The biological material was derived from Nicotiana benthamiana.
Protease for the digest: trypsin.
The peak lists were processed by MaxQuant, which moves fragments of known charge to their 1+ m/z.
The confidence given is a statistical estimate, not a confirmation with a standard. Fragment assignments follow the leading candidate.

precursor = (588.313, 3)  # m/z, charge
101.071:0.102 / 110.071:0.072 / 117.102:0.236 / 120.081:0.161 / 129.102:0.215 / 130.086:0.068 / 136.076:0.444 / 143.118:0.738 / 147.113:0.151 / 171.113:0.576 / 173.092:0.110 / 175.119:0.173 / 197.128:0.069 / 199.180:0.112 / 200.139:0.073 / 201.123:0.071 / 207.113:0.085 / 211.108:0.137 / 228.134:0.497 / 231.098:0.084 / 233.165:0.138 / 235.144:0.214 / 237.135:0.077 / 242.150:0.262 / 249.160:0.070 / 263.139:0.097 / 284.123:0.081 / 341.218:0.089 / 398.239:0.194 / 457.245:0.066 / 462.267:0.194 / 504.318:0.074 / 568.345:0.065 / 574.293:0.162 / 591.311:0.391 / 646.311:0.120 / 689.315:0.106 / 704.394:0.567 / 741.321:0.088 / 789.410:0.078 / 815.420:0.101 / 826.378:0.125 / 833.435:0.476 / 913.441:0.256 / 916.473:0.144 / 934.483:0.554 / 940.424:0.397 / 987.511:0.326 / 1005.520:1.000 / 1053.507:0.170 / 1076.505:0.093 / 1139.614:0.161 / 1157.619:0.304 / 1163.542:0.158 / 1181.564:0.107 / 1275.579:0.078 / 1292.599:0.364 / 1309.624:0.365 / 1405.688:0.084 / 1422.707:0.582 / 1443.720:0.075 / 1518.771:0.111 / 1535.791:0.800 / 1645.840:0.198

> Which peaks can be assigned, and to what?
1535.791 = y13 | 1422.707 = y12 | 228.134 = b2 | 940.424 = y8 | 1309.624 = y11 | 1292.599 = y11-NH3 | 1645.840 = y14-H2O | 175.119 = y1 | 1053.507 = y9 | 574.293 = y5 | 211.108 = b2-NH3 | 826.378 = y7 | 646.311 = y11-H2O++ | 1518.771 = y13-NH3 | 1181.564 = y10 | 689.315 = y6 | 101.071 = Imm-Q | 341.218 = b3 | 1405.688 = y12-NH3 | 200.139 = a2 | 110.071 = Imm-H

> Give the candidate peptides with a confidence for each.
#1 VQIIQQINHDGEVNR [high, 99%]

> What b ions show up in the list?
b2 and b3.

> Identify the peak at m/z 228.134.
At m/z 228.134 the ion is b2, which denotes the first 2 residues (VQ), charge 1+.

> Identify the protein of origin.
WD-40 repeat-containing protein MSI1 (LOC104227267, A0A1U7WKG1, Nicotiana sylvestris), residues 116 to 130; the same sequence is also encoded elsewhere (other genes: 1).